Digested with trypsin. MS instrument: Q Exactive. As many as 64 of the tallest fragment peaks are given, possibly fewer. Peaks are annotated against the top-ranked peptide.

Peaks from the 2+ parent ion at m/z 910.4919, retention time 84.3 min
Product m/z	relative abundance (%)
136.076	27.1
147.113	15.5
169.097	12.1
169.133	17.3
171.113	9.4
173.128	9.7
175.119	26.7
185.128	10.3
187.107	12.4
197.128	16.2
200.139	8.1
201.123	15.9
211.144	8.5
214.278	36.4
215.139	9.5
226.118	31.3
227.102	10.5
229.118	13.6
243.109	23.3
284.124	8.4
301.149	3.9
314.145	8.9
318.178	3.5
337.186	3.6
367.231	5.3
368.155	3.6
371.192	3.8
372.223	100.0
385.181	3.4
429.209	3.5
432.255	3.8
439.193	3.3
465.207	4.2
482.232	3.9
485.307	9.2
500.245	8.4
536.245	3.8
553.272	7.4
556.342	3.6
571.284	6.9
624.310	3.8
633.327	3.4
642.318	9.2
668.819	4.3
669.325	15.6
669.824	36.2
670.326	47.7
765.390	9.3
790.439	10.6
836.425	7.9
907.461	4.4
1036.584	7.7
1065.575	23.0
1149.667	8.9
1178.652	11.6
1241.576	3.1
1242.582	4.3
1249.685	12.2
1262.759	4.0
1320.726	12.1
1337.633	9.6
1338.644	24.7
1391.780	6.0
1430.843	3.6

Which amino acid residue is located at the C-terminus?
Lysine [K].

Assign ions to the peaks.
y1 (147.113), b2-H2O (169.097), b2 (187.107), b3-NH3 (284.124), b3 (301.149), internal NQA (314.145), y3 (372.223), internal NQAA (385.181), b4 (429.209), b5-H2O (482.232), y4 (485.307), b5 (500.245), b6-H2O (553.272), y5 (556.342), b6 (571.284), b7-H2O (624.310), b7 (642.318), y7 (790.439), y9 (1065.575), y10 (1178.652), y11 (1249.685), y12 (1320.726), y13 (1391.780)

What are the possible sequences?
SVNQAAAIFQSFAIPQK
Probability: 99%
Not ruled out: none